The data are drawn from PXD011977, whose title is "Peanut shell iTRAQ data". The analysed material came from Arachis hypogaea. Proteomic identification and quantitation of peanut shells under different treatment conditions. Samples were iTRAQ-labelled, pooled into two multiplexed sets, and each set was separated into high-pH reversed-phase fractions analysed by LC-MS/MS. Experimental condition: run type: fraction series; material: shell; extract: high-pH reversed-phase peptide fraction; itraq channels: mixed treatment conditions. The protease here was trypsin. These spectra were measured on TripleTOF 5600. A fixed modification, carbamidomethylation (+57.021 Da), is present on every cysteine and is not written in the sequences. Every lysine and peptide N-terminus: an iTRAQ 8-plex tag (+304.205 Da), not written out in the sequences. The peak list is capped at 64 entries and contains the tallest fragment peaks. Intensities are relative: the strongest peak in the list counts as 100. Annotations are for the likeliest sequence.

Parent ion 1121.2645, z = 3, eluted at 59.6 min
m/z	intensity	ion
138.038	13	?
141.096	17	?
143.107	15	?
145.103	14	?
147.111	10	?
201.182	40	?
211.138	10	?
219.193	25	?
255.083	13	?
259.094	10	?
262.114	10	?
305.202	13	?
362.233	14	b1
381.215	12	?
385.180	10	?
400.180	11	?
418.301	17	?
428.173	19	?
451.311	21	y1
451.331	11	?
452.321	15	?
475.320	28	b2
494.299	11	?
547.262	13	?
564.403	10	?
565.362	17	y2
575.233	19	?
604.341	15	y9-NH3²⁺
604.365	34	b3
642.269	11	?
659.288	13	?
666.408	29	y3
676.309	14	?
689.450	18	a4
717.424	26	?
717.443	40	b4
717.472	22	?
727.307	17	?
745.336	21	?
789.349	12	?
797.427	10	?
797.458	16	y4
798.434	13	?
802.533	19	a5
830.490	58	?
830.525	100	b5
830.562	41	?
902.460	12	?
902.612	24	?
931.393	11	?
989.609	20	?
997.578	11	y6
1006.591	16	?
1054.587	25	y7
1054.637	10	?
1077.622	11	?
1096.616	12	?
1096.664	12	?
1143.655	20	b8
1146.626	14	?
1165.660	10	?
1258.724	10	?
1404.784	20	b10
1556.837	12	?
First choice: GLELIPSENFTSVSVMEAVGSIMTNK (near certain)
Modified residues: only the fixed ones; Monoisotopic mass: 3360.7770 Da; Mass error: -1.6 ppm; Matched intensity: 36%; Bond coverage: 13 of 25; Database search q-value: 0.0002; Source protein: Serine hydroxymethyltransferase (Ahy_Scaffold1g107467, A0A444WW04); Observed mass: 3360.772 Da; Order not shown by the fragments: P6-E8, N9-F10, T11-V19, S21-I22